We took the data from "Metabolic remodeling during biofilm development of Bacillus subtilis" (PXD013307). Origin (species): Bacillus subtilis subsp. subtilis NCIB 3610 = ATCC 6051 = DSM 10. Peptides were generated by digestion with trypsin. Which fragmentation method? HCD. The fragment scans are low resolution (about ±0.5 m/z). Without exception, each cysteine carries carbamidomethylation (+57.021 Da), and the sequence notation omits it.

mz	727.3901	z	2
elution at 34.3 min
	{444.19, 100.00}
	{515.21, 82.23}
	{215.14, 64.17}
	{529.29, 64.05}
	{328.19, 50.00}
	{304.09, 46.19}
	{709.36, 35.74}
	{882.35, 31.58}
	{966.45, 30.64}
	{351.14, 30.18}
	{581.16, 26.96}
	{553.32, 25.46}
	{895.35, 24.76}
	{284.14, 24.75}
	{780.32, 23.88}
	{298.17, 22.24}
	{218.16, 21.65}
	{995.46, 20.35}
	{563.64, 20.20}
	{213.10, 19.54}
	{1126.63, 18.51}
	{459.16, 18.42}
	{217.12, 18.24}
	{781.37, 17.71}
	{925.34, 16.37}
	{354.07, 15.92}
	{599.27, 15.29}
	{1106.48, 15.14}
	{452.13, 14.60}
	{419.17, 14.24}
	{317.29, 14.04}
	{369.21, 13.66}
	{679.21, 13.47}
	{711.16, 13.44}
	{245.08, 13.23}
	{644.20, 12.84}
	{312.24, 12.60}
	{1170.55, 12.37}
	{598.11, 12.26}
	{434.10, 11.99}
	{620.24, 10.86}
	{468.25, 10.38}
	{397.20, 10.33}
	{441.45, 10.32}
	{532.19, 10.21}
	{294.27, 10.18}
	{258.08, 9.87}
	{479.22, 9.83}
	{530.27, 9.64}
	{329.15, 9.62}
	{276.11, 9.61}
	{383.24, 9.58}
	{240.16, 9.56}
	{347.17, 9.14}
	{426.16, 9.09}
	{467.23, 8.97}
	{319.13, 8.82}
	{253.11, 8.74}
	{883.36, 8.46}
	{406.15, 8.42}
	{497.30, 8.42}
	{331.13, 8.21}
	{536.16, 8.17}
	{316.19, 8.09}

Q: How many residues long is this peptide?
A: The peptide is 13 residues long.

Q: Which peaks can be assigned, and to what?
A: y2 at 218.16, y3 at 317.29, y5 at 529.29, y6 at 644.20, y7 at 781.37, y8 at 882.35, y9 at 995.46, y10 at 1126.63, b2 at 215.14, b3 at 328.19, b4 at 459.16, b8 at 925.34, y5 isotope at 530.27, y8 isotope at 883.36

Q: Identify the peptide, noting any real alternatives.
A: {"TIIMITHDPDVAK": "99%"}

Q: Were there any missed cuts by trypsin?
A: No.

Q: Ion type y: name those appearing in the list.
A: y2, y3, y5, y6, y7, y8, y9 and y10.

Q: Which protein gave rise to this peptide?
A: Uncharacterized ABC transporter ATP-binding protein YvrO (yvrO, O34979), residues 193 to 205.